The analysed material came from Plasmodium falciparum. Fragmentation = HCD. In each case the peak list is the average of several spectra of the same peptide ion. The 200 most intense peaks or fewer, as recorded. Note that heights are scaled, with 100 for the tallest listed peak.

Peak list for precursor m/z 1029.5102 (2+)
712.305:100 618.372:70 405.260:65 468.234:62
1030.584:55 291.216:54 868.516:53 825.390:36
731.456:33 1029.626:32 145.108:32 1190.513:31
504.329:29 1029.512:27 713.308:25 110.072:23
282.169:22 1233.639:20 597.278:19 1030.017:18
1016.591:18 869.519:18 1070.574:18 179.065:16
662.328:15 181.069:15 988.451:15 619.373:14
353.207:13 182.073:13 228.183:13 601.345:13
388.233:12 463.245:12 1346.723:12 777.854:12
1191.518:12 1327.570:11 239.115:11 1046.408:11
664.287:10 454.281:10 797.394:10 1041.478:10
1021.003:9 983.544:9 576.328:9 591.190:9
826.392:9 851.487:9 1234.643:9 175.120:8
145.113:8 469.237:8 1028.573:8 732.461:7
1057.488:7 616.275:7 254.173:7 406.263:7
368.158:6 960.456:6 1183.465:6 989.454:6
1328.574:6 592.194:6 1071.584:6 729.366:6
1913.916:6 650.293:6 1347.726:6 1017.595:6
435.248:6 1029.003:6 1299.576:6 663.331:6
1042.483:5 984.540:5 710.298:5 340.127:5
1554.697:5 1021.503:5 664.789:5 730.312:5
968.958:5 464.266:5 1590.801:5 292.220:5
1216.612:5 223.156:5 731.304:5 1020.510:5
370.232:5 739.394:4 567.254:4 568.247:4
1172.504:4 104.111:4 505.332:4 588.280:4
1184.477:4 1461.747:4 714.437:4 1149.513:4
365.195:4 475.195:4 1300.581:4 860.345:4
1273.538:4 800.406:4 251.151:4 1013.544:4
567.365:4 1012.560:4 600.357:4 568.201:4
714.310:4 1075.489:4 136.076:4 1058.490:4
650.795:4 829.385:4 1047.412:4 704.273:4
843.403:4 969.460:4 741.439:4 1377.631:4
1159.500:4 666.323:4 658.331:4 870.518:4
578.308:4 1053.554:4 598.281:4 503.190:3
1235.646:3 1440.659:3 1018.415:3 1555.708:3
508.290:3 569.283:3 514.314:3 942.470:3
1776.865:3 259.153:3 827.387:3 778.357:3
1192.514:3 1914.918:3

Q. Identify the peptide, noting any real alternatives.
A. [iTRAQ4plex]-HADEDIYSDHINVNK[iTRAQ4plex]
Conf.: confident

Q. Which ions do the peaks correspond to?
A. 712.305 -> b5; 618.372 -> y4; 405.260 -> y2; 468.234 -> b3; 291.216 -> y1; 868.516 -> y6; 825.390 -> b6; 731.456 -> y5; 145.108 -> intact tag; 1190.513 -> b9; 504.329 -> y3; 1029.512 -> prec^2; 713.308 -> b5 isotope; 110.072 -> Imm-H; 282.169 -> b1; 1233.639 -> y9; 597.278 -> b4; 1030.017 -> prec^2 isotope; 869.519 -> y6 isotope; 1070.574 -> y8; 988.451 -> b7; 619.373 -> y4 isotope; 353.207 -> b2; 601.345 -> y4-NH3; 388.233 -> y2-NH3; 1346.723 -> y10; 777.854 -> b12^2; 1191.518 -> b9 isotope; 1327.570 -> b10; 664.287 -> b10^2; 797.394 -> a6; 1021.003 -> prec-NH3^2; 983.544 -> y7; 826.392 -> b6 isotope; 851.487 -> y6-NH3; 1234.643 -> y9 isotope; 469.237 -> b3 isotope; 732.461 -> y5 isotope; 254.173 -> a1; 406.263 -> y2 isotope; 960.456 -> a7; 989.454 -> b7 isotope; 1328.574 -> b10 isotope; 1071.584 -> y8 isotope; 1347.726 -> y10 isotope; 1299.576 -> a10; 984.540 -> y7 isotope; 340.127 -> int. SDH; 1554.697 -> b12; 1021.503 -> prec-NH3^2 isotope; 664.789 -> b10^2 isotope; 464.266 -> int. HINV; 1590.801 -> y12; 292.220 -> y1 isotope; 1216.612 -> y9-NH3; 223.156 -> int. HI-CO; 1020.510 -> prec-H2O^2; 1172.504 -> b9-H2O; 505.332 -> y3 isotope; 1461.747 -> y11; 365.195 -> int. HIN; 1300.581 -> a10 isotope; 251.151 -> int. HI; 600.357 -> y4-H2O; 714.310 -> b5 2nd isotope; 1075.489 -> b8; 136.076 -> Imm-Y; 870.518 -> y6 2nd isotope; 1053.554 -> y8-NH3; 598.281 -> b4 isotope; 503.190 -> int. YSDH; 1235.646 -> y9 2nd isotope; 1440.659 -> b11; 1555.708 -> b12 isotope; 569.283 -> a4; 1776.865 -> y14; 827.387 -> b6 2nd isotope; 778.357 -> b12^2 isotope; 1192.514 -> b9 2nd isotope

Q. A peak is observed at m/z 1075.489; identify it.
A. The signal at m/z 1075.489 is annotated b8: the first 8 residues (HADEDIYS), charge 1+.

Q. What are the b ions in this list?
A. b1, b2, b3, b4, b5, b6, b7, b8, b9, b10, b11 and b12.

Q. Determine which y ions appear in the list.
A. y1, y2, y3, y4, y5, y6, y7, y8, y9, y10, y11, y12 and y14.